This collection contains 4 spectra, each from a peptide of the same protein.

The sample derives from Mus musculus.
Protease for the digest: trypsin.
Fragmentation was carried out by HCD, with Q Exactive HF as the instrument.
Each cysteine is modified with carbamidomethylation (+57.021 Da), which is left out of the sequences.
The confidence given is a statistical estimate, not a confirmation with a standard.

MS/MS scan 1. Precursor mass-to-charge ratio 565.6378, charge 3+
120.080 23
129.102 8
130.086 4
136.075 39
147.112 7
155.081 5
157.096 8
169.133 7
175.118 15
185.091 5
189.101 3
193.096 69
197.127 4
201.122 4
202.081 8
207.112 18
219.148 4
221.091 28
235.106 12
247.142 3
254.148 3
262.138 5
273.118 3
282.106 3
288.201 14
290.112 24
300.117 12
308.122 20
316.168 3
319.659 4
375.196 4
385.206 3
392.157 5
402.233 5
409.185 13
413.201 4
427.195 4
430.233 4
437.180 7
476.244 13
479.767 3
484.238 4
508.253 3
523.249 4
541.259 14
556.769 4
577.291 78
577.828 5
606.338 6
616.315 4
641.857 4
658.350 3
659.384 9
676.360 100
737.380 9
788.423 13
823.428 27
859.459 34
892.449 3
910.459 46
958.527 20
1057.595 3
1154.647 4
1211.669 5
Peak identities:
147.112	y1 +K
402.233	y4 +PGT
659.384	y6 +TR
788.423	y7 +E
859.459	y8 +A
430.233	y8 2+
958.527	y9 +V
479.767	y9 2+
1057.595	y10 +V
1154.647	y11 +P
577.828	y11 2+
1211.669	y12 +G
606.338	y12 2+
641.857	y13 2+ +A
185.091	b2 +PS
300.117	b3 +D
413.201	b4 +L
484.238	b5 +A
541.259	b6 +G
737.380	b8 +PV
129.102	y1-H2O
130.086	y1-NH3
385.206	y4-NH3
282.106	b3-H2O
523.249	b6-H2O
157.096	a2
254.148	int GPV
Interpretation: PSDLAGPVVAETRPGTK (confidence 99%)

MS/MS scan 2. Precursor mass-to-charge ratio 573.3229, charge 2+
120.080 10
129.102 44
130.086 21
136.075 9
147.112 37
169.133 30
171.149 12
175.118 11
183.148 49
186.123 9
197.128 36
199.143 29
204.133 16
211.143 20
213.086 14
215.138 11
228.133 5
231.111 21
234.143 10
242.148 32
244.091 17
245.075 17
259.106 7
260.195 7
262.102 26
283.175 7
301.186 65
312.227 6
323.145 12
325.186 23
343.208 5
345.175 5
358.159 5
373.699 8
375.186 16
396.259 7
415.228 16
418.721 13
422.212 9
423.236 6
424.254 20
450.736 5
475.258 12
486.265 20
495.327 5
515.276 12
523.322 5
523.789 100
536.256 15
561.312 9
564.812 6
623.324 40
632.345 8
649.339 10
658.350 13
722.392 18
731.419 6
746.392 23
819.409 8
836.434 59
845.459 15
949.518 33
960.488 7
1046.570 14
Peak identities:
147.112	y1 +K
204.133	y2 +G
301.186	y3 +P
415.228	y4 +N
486.265	y5 +A
623.324	y6 +H
722.392	y7 +V
836.434	y8 +N
418.721	y8 2+
949.518	y9 +I
475.258	y9 2+
1046.570	y10 +P
523.789	y10 2+
197.128	b2 +VP
424.254	b4 +IN
523.322	b5 +V
731.419	b7 +HA
845.459	b8 +N
423.236	b8 2+
129.102	y1-H2O
130.086	y1-NH3
186.123	y2-H2O
283.175	y3-H2O
819.409	y8-NH3
515.276	y10-NH3 2+
169.133	a2
396.259	a4
495.327	a5
564.812	prec-NH3 2+
183.148	int PI-CO
211.143	int PI
228.133	int IN
323.145	int HAN
325.186	int PIN
422.212	int NVHA
561.312	int PINVH
632.345	int PINVHA
Interpretation: VPINVHANPGK (confidence 99%)

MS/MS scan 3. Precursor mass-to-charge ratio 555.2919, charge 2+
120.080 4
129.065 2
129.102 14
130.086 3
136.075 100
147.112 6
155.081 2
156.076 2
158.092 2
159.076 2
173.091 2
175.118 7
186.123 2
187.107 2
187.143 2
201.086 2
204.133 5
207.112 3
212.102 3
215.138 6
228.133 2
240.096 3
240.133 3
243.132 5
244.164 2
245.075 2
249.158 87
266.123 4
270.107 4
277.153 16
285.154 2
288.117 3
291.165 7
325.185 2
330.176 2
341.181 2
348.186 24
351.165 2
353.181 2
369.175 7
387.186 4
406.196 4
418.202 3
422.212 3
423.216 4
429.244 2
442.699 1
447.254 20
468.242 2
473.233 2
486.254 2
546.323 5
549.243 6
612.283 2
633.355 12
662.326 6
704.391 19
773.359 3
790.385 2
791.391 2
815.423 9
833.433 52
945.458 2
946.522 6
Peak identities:
147.112	y1 +K
204.133	y2 +G
291.165	y3 +S
348.186	y4 +G
447.254	y5 +V
546.323	y6 +V
633.355	y7 +S
704.391	y8 +A
833.433	y9 +E
946.522	y10 +I
277.153	b2 +YI
406.196	b3 +E
129.102	y1-H2O
130.086	y1-NH3
186.123	y2-H2O
187.107	y2-NH3
330.176	y4-H2O
429.244	y5-H2O
815.423	y9-H2O
945.458	b10-H2O
249.158	a2
159.076	int AS
173.091	int EA-CO
201.086	int EA
215.138	int IE-CO
243.132	int IE
270.107	int EAS-H2O
288.117	int EAS
387.186	int EASV
136.075	immonium Y
Interpretation: YIEASVVGSGK (confidence 99%)

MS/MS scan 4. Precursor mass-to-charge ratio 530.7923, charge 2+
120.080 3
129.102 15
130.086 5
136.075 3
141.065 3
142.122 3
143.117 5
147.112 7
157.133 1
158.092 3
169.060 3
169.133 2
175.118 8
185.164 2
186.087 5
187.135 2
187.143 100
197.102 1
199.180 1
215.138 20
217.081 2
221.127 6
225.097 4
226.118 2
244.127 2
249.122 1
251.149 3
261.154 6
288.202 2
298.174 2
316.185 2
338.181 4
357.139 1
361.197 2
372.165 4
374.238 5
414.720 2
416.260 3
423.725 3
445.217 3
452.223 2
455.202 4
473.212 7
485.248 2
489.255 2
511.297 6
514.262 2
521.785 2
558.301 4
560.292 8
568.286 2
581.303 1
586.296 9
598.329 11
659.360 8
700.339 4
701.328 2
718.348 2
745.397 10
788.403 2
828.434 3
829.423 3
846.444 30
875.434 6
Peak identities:
147.112	y1 +K
261.154	y2 +N
374.238	y3 +L
511.297	y4 +H
598.329	y5 +S
745.397	y6 +F
846.444	y7 +T
423.725	y7 2+
215.138	b2 +TL
316.185	b3 +T
129.102	y1-H2O
130.086	y1-NH3
244.127	y2-NH3
581.303	y5-NH3
828.434	y7-H2O
829.423	y7-NH3
414.720	y7-H2O 2+
298.174	b3-H2O
187.143	a2
521.785	prec-H2O 2+
197.102	int SH-CO
221.127	int TF-CO
225.097	int SH
249.122	int TF
251.149	int HL
338.181	int SHL
372.165	int FSH
452.223	int SHLN
473.212	int TFSH
485.248	int FSHL
120.080	immonium F
Interpretation: TLTFSHLNK (confidence 99%)

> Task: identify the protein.
Myomesin-1 (Myom1, Q62234).